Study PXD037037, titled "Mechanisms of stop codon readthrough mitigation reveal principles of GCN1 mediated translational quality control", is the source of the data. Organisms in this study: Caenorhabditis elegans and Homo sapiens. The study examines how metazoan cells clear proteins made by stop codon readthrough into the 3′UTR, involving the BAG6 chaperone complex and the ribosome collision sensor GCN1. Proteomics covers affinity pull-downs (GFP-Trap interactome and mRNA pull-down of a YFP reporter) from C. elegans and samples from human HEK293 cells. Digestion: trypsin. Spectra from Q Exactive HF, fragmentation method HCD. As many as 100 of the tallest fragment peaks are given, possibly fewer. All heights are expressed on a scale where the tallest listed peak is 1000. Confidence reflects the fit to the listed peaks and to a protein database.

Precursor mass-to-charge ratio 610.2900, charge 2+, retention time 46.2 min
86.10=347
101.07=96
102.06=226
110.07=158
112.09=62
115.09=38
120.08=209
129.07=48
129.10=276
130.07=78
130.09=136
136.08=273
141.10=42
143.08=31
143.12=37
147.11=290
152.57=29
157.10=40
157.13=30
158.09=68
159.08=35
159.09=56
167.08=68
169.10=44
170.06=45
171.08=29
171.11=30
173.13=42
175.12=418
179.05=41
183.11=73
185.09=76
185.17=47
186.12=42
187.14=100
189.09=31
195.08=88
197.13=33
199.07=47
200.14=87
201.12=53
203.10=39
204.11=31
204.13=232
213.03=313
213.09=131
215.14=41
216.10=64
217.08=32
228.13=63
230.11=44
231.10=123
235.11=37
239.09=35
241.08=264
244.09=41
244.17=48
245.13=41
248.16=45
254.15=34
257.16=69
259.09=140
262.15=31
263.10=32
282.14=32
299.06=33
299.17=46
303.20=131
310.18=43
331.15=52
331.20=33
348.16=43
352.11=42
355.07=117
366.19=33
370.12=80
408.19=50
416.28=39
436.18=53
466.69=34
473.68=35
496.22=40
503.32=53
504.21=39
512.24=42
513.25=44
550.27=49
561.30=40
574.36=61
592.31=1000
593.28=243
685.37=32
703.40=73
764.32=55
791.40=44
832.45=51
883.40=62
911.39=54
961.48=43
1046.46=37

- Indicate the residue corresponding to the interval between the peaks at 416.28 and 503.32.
  The peaks are 87.04 apart, matching serine (S) with residue mass 87.03.

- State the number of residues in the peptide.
  11 residues.

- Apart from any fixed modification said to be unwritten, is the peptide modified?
  No modification to report.

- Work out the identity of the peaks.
  147.11 (y1 +K), 204.13 (y2 +G), 303.20 (y3 +V), 416.28 (y4 +L), 503.32 (y5 +S), 574.36 (y6 +A), 703.40 (y7 +E), 832.45 (y8 +E), 961.48 (y9 +E), 259.09 (b2 +EE), 129.10 (y1-H2O), 130.09 (y1-NH3), 186.12 (y2-H2O), 241.08 (b2-H2O), 370.12 (b3-H2O), 102.06 (a1), 231.10 (a2), 86.10 (Imm-L/I)

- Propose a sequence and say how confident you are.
  EEEEEASLVGK
Confidence: 99%
Other candidates: none close

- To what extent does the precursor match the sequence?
  By calculation the m/z is 610.2881, which means an error of +3.2 ppm.

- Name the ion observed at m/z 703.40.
  Ion: y7. m/z: 703.40. Corresponds to the last 7 residues (EASLVGK), charge 1+.